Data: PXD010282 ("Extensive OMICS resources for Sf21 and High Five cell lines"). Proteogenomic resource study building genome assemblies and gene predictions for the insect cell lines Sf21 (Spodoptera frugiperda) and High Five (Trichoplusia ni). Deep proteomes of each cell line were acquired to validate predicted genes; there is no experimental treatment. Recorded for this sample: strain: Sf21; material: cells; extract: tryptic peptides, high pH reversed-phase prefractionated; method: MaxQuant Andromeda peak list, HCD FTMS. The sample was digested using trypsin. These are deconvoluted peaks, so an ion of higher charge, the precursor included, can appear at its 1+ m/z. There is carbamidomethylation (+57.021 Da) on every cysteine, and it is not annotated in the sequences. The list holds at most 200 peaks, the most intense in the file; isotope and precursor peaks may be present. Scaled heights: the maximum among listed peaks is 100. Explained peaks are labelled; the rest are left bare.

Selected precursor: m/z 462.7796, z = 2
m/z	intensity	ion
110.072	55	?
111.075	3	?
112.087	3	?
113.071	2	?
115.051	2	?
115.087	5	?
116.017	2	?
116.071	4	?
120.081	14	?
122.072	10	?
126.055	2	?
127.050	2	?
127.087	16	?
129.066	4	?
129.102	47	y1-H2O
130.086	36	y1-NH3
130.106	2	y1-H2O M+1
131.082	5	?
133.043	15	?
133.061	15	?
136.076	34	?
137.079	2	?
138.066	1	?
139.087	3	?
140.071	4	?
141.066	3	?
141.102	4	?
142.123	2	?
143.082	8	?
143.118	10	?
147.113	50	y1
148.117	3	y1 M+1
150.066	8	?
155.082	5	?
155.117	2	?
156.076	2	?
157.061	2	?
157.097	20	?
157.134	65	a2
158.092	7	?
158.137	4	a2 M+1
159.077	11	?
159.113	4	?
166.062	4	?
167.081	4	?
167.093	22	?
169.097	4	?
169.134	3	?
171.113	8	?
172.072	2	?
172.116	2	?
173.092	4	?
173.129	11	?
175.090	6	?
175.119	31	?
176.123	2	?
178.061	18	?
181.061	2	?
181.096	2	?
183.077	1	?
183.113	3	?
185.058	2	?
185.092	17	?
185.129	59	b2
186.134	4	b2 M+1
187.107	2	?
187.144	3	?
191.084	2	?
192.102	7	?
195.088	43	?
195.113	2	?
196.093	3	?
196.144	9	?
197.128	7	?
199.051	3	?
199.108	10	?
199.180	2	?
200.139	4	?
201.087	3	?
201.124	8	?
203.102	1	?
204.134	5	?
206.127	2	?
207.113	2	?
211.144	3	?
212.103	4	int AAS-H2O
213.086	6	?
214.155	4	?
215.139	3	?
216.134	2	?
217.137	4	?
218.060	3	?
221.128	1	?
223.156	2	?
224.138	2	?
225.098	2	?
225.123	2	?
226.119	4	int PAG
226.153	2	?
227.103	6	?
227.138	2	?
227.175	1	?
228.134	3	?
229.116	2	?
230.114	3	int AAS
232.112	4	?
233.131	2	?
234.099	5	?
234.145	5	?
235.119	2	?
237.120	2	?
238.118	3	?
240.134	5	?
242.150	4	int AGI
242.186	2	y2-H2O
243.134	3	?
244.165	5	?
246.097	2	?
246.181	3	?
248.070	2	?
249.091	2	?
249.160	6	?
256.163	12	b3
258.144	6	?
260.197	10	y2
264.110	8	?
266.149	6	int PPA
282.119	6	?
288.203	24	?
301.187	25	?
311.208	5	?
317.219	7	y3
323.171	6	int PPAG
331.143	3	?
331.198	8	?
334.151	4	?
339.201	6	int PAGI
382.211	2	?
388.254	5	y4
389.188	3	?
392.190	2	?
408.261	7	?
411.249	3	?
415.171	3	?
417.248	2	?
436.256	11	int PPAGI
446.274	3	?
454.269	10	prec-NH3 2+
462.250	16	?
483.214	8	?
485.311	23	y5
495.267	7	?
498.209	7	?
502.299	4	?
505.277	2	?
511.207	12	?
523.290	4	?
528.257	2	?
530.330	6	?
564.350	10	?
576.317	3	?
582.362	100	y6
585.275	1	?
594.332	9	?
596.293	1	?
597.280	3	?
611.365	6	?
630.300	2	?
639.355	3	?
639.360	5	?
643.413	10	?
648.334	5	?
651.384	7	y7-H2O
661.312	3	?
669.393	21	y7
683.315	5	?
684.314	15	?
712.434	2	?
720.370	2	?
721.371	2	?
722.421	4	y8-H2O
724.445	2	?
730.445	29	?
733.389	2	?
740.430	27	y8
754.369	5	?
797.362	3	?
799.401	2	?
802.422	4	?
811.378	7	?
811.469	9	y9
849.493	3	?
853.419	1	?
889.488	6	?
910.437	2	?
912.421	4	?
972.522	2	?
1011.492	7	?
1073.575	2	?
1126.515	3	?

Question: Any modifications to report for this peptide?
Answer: None.

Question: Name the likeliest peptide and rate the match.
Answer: LAASPPAGIK (99%)

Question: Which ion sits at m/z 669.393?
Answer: At m/z 669.393 the ion is y7, which denotes the last 7 residues (SPPAGIK), charge 1+.

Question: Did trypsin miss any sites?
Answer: No site was missed.

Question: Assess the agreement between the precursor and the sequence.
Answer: The theoretical value, m/z 462.7793, yields a relative error of +0.7 ppm.